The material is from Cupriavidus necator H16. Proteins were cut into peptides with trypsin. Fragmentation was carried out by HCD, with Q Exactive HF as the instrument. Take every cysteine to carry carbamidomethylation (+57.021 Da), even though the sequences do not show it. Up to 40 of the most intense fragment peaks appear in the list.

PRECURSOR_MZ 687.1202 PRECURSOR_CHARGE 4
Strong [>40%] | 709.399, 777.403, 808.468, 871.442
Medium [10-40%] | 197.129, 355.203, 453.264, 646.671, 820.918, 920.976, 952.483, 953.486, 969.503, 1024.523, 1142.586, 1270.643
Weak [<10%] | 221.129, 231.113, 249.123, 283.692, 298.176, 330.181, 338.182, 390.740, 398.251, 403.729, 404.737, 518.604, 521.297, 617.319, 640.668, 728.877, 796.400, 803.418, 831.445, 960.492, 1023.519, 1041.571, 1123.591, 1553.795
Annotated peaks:
1142.59,y(9)
1270.64,y(10)
728.88,y(12)^2
1553.80,y(13)
777.40,y(13)^2
518.60,y(13)^3
820.92,y(14)^2
871.44,y(15)^2
920.98,y(16)^2
969.50,y(17)^2
646.67,y(17)^3
398.25,b(3)
709.40,b(6)
355.20,b(6)^2
808.47,b(7)
404.74,b(7)^2
453.26,b(8)^2
796.40,y(6)-17
1023.52,y(8)-18
960.49,y(17)-18^2
197.13,int. PV
298.18,int. PVT
Call: LRQPVDVPVTSPSVQTEVYREFAK - 90%
Calculated mass: 2744.4497 Da; Precursor error: +0.7 ppm; Matched intensity: 78%; Species: Cupriavidus necator; Order taken from the database: L1-Q3, P4-D6, S13-V14, T16-K24